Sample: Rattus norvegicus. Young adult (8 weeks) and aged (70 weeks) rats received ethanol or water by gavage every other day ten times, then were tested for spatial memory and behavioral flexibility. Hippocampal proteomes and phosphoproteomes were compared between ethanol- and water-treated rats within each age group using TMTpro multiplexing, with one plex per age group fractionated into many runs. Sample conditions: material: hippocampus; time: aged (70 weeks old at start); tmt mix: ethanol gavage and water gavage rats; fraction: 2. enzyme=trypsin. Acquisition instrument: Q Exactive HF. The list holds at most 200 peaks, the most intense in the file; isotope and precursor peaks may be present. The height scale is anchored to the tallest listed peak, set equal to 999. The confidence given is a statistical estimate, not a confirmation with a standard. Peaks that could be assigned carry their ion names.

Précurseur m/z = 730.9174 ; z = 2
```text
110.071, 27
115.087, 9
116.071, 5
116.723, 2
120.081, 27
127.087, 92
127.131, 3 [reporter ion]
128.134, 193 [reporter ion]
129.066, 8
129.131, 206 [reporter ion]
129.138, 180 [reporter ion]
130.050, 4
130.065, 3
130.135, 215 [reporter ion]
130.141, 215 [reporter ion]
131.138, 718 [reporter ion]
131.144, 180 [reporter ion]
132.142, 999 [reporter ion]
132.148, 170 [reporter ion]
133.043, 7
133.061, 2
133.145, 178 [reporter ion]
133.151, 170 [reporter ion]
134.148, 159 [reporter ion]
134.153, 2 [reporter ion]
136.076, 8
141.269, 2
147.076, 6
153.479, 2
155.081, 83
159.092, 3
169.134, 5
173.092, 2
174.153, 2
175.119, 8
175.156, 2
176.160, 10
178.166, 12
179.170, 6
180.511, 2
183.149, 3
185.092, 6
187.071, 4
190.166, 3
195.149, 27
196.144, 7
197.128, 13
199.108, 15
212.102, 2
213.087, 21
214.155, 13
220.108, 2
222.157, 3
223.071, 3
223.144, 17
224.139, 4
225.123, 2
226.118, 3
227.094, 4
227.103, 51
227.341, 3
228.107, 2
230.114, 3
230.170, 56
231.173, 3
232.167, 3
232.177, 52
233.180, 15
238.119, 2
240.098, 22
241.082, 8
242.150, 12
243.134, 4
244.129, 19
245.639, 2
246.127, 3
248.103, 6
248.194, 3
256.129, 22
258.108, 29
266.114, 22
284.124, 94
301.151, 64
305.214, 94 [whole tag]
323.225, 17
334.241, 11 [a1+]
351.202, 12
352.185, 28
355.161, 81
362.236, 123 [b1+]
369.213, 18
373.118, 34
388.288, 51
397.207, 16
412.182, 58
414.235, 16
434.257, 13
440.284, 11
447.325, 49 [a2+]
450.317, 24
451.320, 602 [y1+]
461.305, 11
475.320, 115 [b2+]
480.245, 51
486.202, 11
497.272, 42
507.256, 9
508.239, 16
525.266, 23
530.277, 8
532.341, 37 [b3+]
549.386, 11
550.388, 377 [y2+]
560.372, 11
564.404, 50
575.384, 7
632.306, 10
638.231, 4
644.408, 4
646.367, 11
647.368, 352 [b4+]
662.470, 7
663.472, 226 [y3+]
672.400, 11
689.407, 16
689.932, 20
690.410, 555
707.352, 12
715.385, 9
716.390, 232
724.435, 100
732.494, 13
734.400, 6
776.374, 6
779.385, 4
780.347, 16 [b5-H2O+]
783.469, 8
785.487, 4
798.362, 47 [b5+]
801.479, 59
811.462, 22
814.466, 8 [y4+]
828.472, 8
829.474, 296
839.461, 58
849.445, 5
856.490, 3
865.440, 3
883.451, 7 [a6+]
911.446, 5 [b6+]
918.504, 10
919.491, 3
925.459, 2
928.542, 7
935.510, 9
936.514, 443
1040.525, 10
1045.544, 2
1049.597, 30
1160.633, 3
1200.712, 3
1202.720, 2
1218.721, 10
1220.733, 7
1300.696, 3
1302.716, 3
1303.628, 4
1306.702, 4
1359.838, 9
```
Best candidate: [TMTpro]-GLGDC[Trioxidation]LVK[TMTpro] (confidence 90%)
Formula: C50[13C]14H111N11[15N]4O20S | Mass error: +0.1 ppm | Share of listed intensity explained: 61% | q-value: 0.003 | Observed mass: 1459.820 Da